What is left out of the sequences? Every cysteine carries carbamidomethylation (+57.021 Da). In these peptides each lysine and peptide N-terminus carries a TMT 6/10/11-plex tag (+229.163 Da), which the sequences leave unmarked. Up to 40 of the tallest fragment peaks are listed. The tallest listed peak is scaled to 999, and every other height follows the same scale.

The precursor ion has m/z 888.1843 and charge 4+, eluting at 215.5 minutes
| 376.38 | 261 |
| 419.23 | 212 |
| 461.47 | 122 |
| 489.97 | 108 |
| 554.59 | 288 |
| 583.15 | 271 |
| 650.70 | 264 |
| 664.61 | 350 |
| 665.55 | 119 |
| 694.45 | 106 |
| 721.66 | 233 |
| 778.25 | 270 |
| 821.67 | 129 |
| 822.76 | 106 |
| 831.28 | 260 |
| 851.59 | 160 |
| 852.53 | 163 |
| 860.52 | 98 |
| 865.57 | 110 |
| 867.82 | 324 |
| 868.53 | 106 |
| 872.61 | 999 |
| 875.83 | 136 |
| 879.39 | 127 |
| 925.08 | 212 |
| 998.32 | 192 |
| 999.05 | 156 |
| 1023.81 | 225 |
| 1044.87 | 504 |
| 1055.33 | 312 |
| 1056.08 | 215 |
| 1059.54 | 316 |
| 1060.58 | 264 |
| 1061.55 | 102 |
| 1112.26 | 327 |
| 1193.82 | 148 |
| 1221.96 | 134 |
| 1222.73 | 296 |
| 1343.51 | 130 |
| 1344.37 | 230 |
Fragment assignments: 419.23 -> y3 | 1059.54 -> y8 | 1055.33 -> y17++ | 1221.96 -> y20++ | 1343.51 -> y23++ | 694.45 -> b4 | 376.38 -> b5++ | 461.47 -> b7++ | 489.97 -> b8++ | 554.59 -> b9++ | 583.15 -> b10++ | 664.61 -> b11++ | 778.25 -> b13++ | 851.59 -> b14++ | 998.32 -> y16++ or y26+++ | 1060.58 -> y8 isotope
Matches: {"LITHGLGGEGYLNFM[Oxidation]GNEFGHPEWLDFPR via the M+1 peak": 0.80, "LITHGLGGEGYLNFM[Oxidation]GN[Deamidated]EFGHPEWLDFPR": 0.05, "another sequence or form": 0.15}
Source protein: 1,4-alpha-glucan-branching enzyme (Gbe1, A6K4X8)
Location: 525-553
Observed mass: 3548.708 Da (M+1 peak)

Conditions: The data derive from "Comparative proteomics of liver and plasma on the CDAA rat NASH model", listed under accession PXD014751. The sample is from Rattus norvegicus. Sample conditions: strain: Han Wistar (RjHan:WI); time: 12 weeks on diet; diet: CDAA and CSAA animals mixed in one TMT plex. Protease: trypsin. Fragmentation: CID; instrument: Orbitrap Fusion Lumos. Low-resolution MS/MS; allow 0.5 m/z on fragment masses.